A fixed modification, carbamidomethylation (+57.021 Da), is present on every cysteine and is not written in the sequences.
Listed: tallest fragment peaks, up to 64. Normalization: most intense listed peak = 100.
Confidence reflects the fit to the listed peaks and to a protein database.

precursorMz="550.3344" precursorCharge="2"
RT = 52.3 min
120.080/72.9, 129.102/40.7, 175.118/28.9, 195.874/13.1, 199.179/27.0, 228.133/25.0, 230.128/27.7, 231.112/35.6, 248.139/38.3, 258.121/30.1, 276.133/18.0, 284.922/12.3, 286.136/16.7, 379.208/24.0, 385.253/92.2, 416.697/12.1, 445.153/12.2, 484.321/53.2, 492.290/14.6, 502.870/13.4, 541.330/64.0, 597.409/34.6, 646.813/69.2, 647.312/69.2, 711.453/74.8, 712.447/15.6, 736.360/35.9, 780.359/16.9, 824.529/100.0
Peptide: QFLNIVPLR (0.99)
Modified residues: none
Elemental formula: C52H86N14O12
Residues the ladder does not order: Q1-F2, P7-L8
Peak labels:
120.080/72.9 = immonium F, 129.102/40.7 = ?, 175.118/28.9 = y1, 195.874/13.1 = ?, 199.179/27.0 = ?, 228.133/25.0 = int LN, 230.128/27.7 = ?, 231.112/35.6 = ?, 248.139/38.3 = a2, 258.121/30.1 = b2-H2O, 276.133/18.0 = b2, 284.922/12.3 = ?, 286.136/16.7 = ?, 379.208/24.0 = ?, 385.253/92.2 = y3, 416.697/12.1 = ?, 445.153/12.2 = ?, 484.321/53.2 = y4, 492.290/14.6 = ?, 502.870/13.4 = ?, 541.330/64.0 = precursor-H2O²⁺, 597.409/34.6 = y5, 646.813/69.2 = ?, 647.312/69.2 = ?, 711.453/74.8 = y6, 712.447/15.6 = ?, 736.360/35.9 = ?, 780.359/16.9 = ?, 824.529/100.0 = y7

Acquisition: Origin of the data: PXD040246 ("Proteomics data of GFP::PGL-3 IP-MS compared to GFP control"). Material from Caenorhabditis elegans was analysed. The sample: material: embryos; treatment: heat stress (26 °C); extract: GFP-Trap immunoprecipitation. Proteins were proteolysed with trypsin. The measurements used Orbitrap Exploris 480 as the mass spectrometer and HCD for fragmentation.